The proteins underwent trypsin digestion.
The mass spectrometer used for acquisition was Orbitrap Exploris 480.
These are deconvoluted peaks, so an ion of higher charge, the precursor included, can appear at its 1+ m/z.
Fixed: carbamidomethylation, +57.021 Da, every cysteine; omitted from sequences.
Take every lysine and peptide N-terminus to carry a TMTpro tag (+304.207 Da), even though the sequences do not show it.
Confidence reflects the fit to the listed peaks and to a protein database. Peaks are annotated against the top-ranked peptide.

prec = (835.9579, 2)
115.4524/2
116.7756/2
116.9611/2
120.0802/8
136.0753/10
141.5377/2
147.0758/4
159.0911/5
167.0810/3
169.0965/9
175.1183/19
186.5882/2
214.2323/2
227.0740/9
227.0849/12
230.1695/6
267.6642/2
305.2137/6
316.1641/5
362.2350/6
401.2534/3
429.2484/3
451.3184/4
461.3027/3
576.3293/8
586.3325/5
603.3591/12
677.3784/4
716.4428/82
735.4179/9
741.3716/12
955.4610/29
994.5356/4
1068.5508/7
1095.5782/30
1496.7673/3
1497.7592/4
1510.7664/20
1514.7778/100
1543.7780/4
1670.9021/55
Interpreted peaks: 175.1183 (y1 +R); 603.3591 (y5); 716.4428 (y6 +I); 994.5356 (y8 +YD); 1095.5782 (y9 +T); 362.2350 (b1 +G); 461.3027 (b2 +V); 576.3293 (b3 +D); 677.3784 (b4 +T); 955.4610 (b6 +YD); 1068.5508 (b7 +I); 586.3325 (y5-NH3); 1670.9021 (precursor); 169.0965 (int. PA); 316.1641 (int. PAF); 429.2484 (int. IPAF); 120.0802 (imm. F); 136.0753 (imm. Y); 305.2137 (cleaved tag)
Peptide: GVDTYDIPAFLR
How sure: 99%
Other candidates: none
Modifications: only the fixed ones | Formula: C71[13C]7H120N16[15N]2O22 | Calculated mass: 1669.9000 Da | Precursor mass error: +0.7 ppm | Matched intensity: 59% | Bonds covered: 7 of 11 | Observed mass: 1669.901 Da | Residues whose order the peaks leave open: Y5-D6, P8-L11